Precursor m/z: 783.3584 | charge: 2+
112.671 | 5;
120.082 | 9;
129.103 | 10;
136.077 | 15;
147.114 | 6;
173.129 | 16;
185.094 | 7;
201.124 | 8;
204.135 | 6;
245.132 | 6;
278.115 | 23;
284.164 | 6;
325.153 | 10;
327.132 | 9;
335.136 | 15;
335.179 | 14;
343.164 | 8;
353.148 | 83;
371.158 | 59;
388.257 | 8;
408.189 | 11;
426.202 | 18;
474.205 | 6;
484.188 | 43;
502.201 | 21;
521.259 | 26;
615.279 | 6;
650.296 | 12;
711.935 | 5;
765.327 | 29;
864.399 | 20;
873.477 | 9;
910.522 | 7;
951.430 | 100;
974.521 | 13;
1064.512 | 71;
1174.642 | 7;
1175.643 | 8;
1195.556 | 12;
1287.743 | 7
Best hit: (pyro)-QGTTMLSVDEWGMK, 99%
Error: +7.7 ppm | Intensity explained: 73% | Bond coverage: 9 of 13 | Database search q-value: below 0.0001 | Stretches of unproven order: Q1-T4, G12-M13
What each peak is: 129.103 [y1-H2O] | 147.114 [y1] | 173.129 [internal LS-CO] | 201.124 [internal LS] | 245.132 [internal ML] | 335.179 [y3] | 343.164 [a4] | 353.148 [b4-H2O] | 371.158 [b4] | 474.205 [a5] | 484.188 [b5-H2O] | 502.201 [b5] | 521.259 [y4] | 615.279 [b6] | 650.296 [y5] | 765.327 [y6] | 864.399 [y7] | 951.430 [y8] | 1064.512 [y9] | 1195.556 [y10]
Another precursor seems to contribute: YNLSLTGDDVVALGK/2 at m/z 782.92, with 204.135 [y2] | 278.115 [b2] | 388.257 [y4] | 873.477 [y9] | 974.521 [y10] | 1174.642 [y12]

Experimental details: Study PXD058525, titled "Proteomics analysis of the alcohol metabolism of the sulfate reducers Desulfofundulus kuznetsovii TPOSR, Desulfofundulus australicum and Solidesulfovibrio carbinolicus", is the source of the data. Sample conditions: material: cells; genotype: wild type; treatment: electron donor: ethanol; dose: 20 mM; medium: sulfate basal medium with cobalt and vitamin B12; time: mid-exponential phase. Digestion protease: trypsin. The peptide ions were fragmented by HCD; the mass spectrometer was Orbitrap Exploris 480.